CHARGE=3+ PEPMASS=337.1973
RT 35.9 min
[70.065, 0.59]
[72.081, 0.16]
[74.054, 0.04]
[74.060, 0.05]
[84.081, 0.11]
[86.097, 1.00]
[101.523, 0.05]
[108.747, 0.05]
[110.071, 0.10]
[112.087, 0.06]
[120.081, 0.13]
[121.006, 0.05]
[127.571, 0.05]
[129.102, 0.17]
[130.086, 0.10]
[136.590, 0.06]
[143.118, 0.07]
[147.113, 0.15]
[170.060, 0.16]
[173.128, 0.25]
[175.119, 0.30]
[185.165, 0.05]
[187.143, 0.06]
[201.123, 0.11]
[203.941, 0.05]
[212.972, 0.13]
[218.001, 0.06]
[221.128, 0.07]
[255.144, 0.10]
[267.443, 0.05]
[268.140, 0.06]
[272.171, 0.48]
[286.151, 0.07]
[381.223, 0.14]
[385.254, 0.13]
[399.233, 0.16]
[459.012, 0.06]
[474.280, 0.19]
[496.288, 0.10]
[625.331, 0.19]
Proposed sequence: ERLPELPR
How sure: very high, 99%
Mods: none
Elemental formula: C44H76N14O13
Monoisotopic mass: 1008.5716 Da
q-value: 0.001
Order not shown by the fragments: E1-R2
Matched peaks: immonium P (70.07); immonium L/I (86.10); immonium R-NH3 (112.09); y2++ (136.59); y1 (175.12); y2-NH3 (255.14); b2-H2O (268.14); y2 (272.17); b2 (286.15); b3-H2O (381.22); y3 (385.25); b3 (399.23); b4 (496.29); b5 (625.33)

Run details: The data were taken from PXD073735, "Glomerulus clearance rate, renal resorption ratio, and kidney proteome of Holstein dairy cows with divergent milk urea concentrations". The biological source of the sample is Bos taurus. Peptides were produced with trypsin as the protease. The data come from Q Exactive HF.